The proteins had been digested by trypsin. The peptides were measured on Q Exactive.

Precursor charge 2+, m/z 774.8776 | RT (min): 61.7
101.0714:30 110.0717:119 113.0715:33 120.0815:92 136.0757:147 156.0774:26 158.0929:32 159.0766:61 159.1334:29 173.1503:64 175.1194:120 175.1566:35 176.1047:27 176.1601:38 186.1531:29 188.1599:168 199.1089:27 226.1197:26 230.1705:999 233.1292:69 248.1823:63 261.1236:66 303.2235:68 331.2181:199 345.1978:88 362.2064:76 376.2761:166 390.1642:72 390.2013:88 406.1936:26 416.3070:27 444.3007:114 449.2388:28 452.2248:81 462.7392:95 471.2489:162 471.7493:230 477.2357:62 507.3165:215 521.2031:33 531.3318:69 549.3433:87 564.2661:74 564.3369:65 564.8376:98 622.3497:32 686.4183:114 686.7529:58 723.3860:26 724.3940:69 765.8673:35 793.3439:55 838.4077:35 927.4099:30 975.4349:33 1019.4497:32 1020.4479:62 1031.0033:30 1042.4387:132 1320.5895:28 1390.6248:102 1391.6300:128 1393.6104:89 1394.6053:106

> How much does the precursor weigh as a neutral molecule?
A neutral mass of 1547.741 Da follows from (m/z − 1.00728) × 2.

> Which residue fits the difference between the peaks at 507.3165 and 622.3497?
The spacing of 115.0332 matches asparagine (N) with deamidation, whose residue mass is 115.0269.

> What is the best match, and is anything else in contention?
(tmt)-C(cam)SSFSEN(deam)MK(tmt), probability 99%

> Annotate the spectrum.
376.2761 y1, 507.3165 y2, 622.3497 y3, 390.2013 b1, 477.2357 b2, 564.2661 b3, 927.4099 b6, 1042.4387 b7, 362.2064 a1, 449.2388 a2, 765.8673 parent-H2O(2+), 120.0815 F immonium, 230.1705 whole tag

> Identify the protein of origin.
Serotransferrin (TF, A0ABI7XZV6), residues 39 to 47.